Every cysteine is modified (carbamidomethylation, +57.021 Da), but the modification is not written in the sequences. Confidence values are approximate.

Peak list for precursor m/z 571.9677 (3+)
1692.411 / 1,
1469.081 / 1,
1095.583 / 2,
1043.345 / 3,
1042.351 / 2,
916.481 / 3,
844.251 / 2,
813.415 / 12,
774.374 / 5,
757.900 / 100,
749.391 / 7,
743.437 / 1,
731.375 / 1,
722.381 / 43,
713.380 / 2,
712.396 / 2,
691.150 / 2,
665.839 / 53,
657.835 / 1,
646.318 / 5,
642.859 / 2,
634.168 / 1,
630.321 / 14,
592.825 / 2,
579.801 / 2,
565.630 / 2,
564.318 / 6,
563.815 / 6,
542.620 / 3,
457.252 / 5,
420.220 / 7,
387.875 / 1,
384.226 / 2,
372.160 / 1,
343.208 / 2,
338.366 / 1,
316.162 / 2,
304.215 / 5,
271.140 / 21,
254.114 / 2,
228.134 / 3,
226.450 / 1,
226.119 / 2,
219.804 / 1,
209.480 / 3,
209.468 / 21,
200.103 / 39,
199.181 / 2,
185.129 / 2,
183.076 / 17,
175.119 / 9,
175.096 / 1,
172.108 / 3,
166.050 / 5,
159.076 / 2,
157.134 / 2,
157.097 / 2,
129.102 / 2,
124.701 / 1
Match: AQAIATLRDQPESASR
Assignment confidence: near certain, 99%
Mods: none; Formula: C70H120N24O26; Calculated monoisotopic mass: 1712.8806 Da; Mass error: +0.4 ppm; Explained intensity: 77%; Bonds covered: 9 of 15; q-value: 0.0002; Protein: ABC-type transporter, permease component (urtB, Q0KCQ4); Organism: Cupriavidus necator; Order taken from the database: A1-Q2, L7-D9, P11-E12, S13-S15
Fragment ions:
m/z 175.12: y1
m/z 420.22: y4
m/z 646.32: y6
m/z 774.37: y7
m/z 579.80: y10++
m/z 630.32: y11++
m/z 665.84: y12++
m/z 722.38: y13++
m/z 757.90: y14++
m/z 200.10: b2
m/z 271.14: b3
m/z 384.23: b4
m/z 316.16: y3-NH3
m/z 713.38: y13-H2O++
m/z 749.39: y14-NH3++
m/z 813.42: y15-NH3++
m/z 183.08: b2-NH3
m/z 254.11: b3-NH3
m/z 172.11: a2
m/z 157.13: AI-CO internal
m/z 159.08: SA internal
m/z 185.13: AI internal
m/z 226.12: QP internal

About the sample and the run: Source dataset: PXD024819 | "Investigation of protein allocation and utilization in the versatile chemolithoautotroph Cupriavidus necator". The sample comes from Cupriavidus necator H16. Sample conditions: strain: H16 (DSM 428); genome: GCA_000009285.2; material: whole cells; setting: chemostat steady state; medium: minimal medium, ammonium limitation (fructose carbon source); dilution rate: 0.25 per hour. enzyme=trypsin. Instrument: Q Exactive HF (fragmentation by HCD).